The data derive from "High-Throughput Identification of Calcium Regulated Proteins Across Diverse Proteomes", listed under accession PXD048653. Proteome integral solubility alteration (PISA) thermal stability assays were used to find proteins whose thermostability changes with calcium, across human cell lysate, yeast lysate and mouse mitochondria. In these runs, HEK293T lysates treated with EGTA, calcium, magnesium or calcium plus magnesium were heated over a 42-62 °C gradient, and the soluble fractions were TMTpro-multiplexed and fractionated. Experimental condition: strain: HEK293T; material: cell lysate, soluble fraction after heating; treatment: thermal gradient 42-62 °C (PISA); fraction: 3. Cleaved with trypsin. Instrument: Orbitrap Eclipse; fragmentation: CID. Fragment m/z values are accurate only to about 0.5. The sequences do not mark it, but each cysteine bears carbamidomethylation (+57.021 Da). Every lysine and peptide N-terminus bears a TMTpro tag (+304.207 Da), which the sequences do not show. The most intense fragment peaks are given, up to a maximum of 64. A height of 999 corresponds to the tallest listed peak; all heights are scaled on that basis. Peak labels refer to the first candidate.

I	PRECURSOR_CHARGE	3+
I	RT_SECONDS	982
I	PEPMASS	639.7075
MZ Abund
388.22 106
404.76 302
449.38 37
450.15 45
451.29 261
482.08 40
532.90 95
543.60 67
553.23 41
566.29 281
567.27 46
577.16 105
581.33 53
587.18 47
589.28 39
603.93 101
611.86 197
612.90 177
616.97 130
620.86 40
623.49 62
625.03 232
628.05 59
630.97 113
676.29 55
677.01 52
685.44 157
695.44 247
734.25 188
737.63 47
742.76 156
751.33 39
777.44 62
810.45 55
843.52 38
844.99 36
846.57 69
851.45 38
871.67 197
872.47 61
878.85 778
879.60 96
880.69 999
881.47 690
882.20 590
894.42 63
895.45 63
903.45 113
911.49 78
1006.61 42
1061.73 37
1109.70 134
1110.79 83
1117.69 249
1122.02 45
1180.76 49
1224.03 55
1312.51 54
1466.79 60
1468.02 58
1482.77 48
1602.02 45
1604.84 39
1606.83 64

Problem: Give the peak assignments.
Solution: y1 +K 451.29, y2 +D 566.29, y3 +E 695.44, y4 +D 810.45, y5 +T 911.49, y7 +PT 1109.70, y8 +A 1180.76, b1 +K 737.63, b2++ +A 404.76, b4 +PT 1006.61, b6++ +TD 611.86, b8 +ED 1466.79, b8++ 734.25, y5-NH3 894.42, y2 13C 567.27, y7 13C 1110.79

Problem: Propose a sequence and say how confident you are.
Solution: KAPTTDEDK
Reliability: confident

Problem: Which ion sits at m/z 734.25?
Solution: m/z 734.25, ion b8++, the first 8 residues (KAPTTDED), charge 2+.

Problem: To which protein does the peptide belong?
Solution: Eukaryotic translation initiation factor 3 subunit C-like protein (EIF3CL, B5ME19), residues 259 to 267; number of other genes with the same peptide: 1.